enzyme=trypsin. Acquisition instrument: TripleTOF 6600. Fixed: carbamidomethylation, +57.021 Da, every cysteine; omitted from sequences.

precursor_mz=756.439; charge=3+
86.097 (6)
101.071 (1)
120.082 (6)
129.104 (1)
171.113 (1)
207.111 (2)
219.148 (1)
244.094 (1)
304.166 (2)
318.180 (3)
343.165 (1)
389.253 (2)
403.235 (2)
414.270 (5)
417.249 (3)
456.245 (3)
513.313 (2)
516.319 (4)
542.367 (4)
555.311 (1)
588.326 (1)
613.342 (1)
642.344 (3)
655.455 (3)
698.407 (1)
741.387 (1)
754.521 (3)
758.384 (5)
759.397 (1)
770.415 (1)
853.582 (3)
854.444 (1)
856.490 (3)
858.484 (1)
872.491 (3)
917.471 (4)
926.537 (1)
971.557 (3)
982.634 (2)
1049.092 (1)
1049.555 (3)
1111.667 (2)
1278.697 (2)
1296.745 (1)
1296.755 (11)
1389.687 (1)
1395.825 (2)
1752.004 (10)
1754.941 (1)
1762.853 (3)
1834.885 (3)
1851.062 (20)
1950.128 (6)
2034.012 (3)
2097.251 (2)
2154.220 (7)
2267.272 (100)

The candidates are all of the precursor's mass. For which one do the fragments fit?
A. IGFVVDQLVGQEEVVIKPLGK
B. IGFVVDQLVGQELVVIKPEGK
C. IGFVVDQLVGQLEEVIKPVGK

IGFVVDQLVGQEEVVIKPLGK, choice A.

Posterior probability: 0.99
Marked peaks: [(86.097, "imm. L/I"), (101.071, "imm. Q"), (120.082, "imm. F"), (171.113, "b2"), (244.094, "int. DQ"), (304.166, "int. GFV"), (318.180, "b3"), (389.253, "a4"), (403.235, "int. GFVV"), (414.270, "y4"), (417.249, "b4"), (456.245, "int. VDQL"), (516.319, "b5"), (542.367, "y5"), (613.342, "b6-H2O"), (655.455, "y6"), (698.407, "y13 2+"), (741.387, "b7-H2O"), (754.521, "y7"), (759.397, "b7"), (853.582, "y8"), (872.491, "b8"), (971.557, "b9"), (982.634, "y9"), (1049.092, "y19 2+"), (1111.667, "y10"), (1296.755, "y12"), (1395.825, "y13"), (1752.004, "y16"), (1851.062, "y17"), (1950.128, "y18"), (2154.220, "y20")]